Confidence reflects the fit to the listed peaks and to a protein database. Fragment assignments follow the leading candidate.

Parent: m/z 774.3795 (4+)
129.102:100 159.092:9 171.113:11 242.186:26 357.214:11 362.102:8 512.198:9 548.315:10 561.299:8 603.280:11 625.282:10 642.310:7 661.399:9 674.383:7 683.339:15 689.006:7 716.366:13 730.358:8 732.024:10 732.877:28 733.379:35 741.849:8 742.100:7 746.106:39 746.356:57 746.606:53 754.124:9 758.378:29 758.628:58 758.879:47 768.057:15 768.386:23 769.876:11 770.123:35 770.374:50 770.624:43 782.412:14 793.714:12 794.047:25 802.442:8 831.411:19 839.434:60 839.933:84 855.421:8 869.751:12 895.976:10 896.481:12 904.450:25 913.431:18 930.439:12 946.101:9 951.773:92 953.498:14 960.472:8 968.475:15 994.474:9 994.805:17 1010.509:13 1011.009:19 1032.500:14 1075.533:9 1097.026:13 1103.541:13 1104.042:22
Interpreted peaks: y1-H2O 129.102, imm(W) 159.092, b2 242.186, b3 357.214, int DMD 362.102, y4 561.299, b5 603.280, y5 674.383, b6 716.366, y23⁴⁺ 746.106, y23⁴⁺ 13C 746.356, y23⁴⁺ 13C2 746.606, prec-CH4SO⁴⁺ 758.378, prec-CH4SO⁴⁺ 13C 758.628, prec-CH4SO⁴⁺ 13C2 758.879, prec-H2O⁴⁺ 769.876, prec-NH3⁴⁺ 770.123, prec-NH3⁴⁺ 13C 770.374, prec-NH3⁴⁺ 13C2 770.624, y18³⁺ 793.714, y18³⁺ 13C 794.047, y6 802.442, y19³⁺ 831.411, y13²⁺ 839.933, y20³⁺ 869.751, y14²⁺ 904.450, y21³⁺ 913.431, y22³⁺ 951.773, y15²⁺ 968.475, y23³⁺ 994.474, y23³⁺ 13C 994.805, y16²⁺ 1032.500, y17²⁺ 1097.026
Proposed peptide: IKDMDLWEQQEEERITTM[Oxidation]QLEREK
Estimated confidence: 0.99
Other candidates: -
Modified residues: oxidation on M18
Formula: C130H212N36O47S2
Calculated mass: 3093.4747 Da
Organism: Homo sapiens
Observed mass: 3093.489 Da

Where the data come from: The biological source of the sample is Homo sapiens. Sample conditions: clinical group: histologically normal; time: fetal; material: ovary; extract: basic reversed-phase peptide fractionation; method: basic reversed-phase fractionation, LTQ Orbitrap Velos; fraction: 04. Proteins were subjected to digestion with trypsin. Fragmentation | HCD.